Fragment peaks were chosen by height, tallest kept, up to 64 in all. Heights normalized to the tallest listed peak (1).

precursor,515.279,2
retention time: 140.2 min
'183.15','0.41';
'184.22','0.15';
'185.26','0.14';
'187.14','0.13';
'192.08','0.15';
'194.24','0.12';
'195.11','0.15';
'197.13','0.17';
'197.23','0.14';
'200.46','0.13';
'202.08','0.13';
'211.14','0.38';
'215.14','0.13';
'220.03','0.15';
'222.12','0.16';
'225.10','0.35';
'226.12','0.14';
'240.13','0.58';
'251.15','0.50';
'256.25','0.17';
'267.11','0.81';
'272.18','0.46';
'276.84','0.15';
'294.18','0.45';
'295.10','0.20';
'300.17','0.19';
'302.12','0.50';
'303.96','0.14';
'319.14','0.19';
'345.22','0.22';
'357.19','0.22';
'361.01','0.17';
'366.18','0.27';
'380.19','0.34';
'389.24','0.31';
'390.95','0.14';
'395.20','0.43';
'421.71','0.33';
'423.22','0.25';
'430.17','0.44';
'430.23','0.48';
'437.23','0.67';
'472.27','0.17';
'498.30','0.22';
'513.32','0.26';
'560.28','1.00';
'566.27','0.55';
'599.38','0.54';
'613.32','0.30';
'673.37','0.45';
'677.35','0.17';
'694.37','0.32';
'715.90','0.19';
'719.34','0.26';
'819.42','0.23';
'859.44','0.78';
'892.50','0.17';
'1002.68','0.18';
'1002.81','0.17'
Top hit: GIWLHEKF, very high
Modifications: none; Molecular formula: C51H72N12O11; Monoisotopic mass: 1028.5444 Da; Intensity explained: 34%; Bond coverage: 5 of 7; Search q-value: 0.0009; Protein match: Cytochrome c (pscC, O07091); Location: 199-206; Neutral mass: 1028.543 Da; Cleavage: one end was not made by the enzyme
Peak identities:
- 294.18: y2
- 357.19: b3
- 380.19: int. LHE
- 395.20: int. HEK
- 421.71: y6-NH3^2+
- 423.22: y3
- 430.23: y6^2+
- 437.23: int. WLH
- 560.28: y4
- 566.27: int. WLHE
- 673.37: y5
- 859.44: y6

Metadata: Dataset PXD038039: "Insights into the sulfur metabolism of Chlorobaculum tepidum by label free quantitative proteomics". Material from Chlorobaculum tepidum TLS was analysed. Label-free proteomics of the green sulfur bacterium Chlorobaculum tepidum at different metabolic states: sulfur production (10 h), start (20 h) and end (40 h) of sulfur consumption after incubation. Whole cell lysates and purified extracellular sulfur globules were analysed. Recorded for this sample: material: whole cell lysate; time: 40 hours post incubation. The proteins underwent trypsin digestion. The data were collected using HCD fragmentation.